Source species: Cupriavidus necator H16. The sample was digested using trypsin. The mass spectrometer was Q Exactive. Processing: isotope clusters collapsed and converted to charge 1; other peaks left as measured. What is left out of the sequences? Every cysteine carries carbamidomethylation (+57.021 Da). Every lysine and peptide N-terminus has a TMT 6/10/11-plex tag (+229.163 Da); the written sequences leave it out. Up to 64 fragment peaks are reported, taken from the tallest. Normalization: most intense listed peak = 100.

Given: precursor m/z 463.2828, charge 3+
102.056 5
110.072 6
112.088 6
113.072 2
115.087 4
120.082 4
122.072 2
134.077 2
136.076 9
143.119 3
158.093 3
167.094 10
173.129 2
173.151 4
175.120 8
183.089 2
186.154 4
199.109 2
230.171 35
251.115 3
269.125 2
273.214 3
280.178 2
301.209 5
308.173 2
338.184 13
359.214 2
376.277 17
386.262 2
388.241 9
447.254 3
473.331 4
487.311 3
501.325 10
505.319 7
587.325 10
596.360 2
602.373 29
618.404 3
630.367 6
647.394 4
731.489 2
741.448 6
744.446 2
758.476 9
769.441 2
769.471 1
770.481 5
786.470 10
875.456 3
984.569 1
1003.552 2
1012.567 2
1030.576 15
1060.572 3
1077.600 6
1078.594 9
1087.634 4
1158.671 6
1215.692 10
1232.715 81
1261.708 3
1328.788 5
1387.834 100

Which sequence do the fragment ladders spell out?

Given a precursor m/z of 463.2828 and a charge of 3+, the neutral mass equals 1386.827 Da.

y-ion ladder, read starting at the C-terminus, from H2O plus a proton (19.018):
y1 376.277: +357.259 = K(+229.16)
y2 505.319: +129.042 = E
y3 602.373: +97.054 = P
y4 758.476: +156.103 = R
y? 1087.634: +329.158 = unidentified residues
From the final y ion to the whole peptide (MH+): 300.20 = A with the terminal +229.16

b series (read from the N-terminus; start 1.007, a proton):
b1 301.209: +300.202 = A with the terminal +229.16
b2 388.241: +87.032 = S
b3 501.325: +113.084 = L/I
b4 630.367: +129.042 = E
b5 786.470: +156.103 = R
b7 1012.567: +226.097 = a gap that fits E + P (order open)
From: last b ion; to: whole peptide (MH+ - H2O); difference: 357.26 = K(+229.16)

The spectrum matches ASLERPEK, whose calculated mass is 1386.824 Da. These steps cannot tell L from I.

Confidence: firm
Fragment ions: 376.277 is y1+, 505.319 is y2+, 602.373 is y3+, 758.476 is y4+, 1087.634 is y7+, 301.209 is b1+, 388.241 is b2+, 501.325 is b3+, 630.367 is b4+, 786.470 is b5+, 1012.567 is b7+, 487.311 is y2-H2O+, 741.448 is y4-NH3+, 769.441 is b5-NH3+, 273.214 is a1+, 473.331 is a3+, 984.569 is a7+, 1387.834 is precursor+, 102.056 is imm E, 112.088 is imm R-NH3, 230.171 is tag ion